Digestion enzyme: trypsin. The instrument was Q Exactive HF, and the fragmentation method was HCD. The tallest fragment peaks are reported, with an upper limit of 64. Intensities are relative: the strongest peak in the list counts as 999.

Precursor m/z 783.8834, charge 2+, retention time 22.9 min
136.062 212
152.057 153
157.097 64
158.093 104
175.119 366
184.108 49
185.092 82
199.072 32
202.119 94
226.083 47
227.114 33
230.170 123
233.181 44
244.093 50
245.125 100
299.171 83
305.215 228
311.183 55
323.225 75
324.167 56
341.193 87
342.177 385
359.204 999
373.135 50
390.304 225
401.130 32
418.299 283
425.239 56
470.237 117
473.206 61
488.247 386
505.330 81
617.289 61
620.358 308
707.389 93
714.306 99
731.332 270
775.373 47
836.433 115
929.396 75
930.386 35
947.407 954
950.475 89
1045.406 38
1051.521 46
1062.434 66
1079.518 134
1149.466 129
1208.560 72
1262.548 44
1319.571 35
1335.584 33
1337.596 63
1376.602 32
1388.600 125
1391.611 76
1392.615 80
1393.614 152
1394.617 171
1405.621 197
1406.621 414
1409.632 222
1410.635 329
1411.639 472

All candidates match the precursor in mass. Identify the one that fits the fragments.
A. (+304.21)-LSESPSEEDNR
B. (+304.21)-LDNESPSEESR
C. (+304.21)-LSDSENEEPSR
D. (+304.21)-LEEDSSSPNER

C, namely (+304.21)-LSDSENEEPSR. Matches (b and y ions) = 5 for A, 3 for B, 16 for C and 3 for D.

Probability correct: 99%
Annotated peaks: y1+ = 175.119, y3+ = 359.204, y4+ = 488.247, y5+ = 617.289, y6+ = 731.332, y8+ = 947.407, y9+ = 1062.434, y10+ = 1149.466, b1+ = 418.299, b2+ = 505.330, b3+ = 620.358, b4+ = 707.389, b5+ = 836.433, b6+ = 950.475, b7+ = 1079.518, b8+ = 1208.560, y1-NH3+ = 158.093, y2-NH3+ = 245.125, y3-H2O+ = 341.193, y3-NH3+ = 342.177, y4-H2O+ = 470.237, y6-NH3+ = 714.306, y8-H2O+ = 929.396, y8-NH3+ = 930.386, y9-NH3+ = 1045.406, a1+ = 390.304, a7+ = 1051.521, parent-NH3++ = 775.373, internal-PS-CO = 157.097, internal-PS = 185.092, internal-EN-H2O = 226.083, internal-EN = 244.093, internal-ENE = 373.135, intact tag = 305.215